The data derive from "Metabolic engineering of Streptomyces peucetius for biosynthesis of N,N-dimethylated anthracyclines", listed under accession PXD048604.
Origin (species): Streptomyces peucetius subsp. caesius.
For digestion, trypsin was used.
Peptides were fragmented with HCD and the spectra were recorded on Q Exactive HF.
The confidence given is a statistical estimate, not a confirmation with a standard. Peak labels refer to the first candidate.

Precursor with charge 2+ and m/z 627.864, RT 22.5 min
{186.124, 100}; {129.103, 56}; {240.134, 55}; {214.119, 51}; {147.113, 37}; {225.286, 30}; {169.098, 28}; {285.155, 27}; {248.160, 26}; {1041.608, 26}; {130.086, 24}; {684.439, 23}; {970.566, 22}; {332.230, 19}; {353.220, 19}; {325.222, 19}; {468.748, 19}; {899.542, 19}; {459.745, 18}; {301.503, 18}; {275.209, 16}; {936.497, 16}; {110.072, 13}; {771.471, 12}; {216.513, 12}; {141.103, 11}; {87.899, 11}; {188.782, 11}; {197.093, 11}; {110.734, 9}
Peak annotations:
y1 +K: 147.113
y2 +K(cam): 332.230
y6: 684.439
y7 +S: 771.471
y9 +GA: 899.542
y10 +A: 970.566
y11 +A: 1041.608
b2 +NV: 214.119
b3 +A: 285.155
y1-H2O: 129.103
y1-NH3: 130.086
b2-NH3: 197.093
a2: 186.124
internal-PA-CO: 141.103
internal-PA: 169.098
internal-PAA: 240.134
internal-PAAL: 353.220
Match: NVAAGASPAALK(cam)K (prob. 70%)
Precursor neutral mass: 1253.713 Da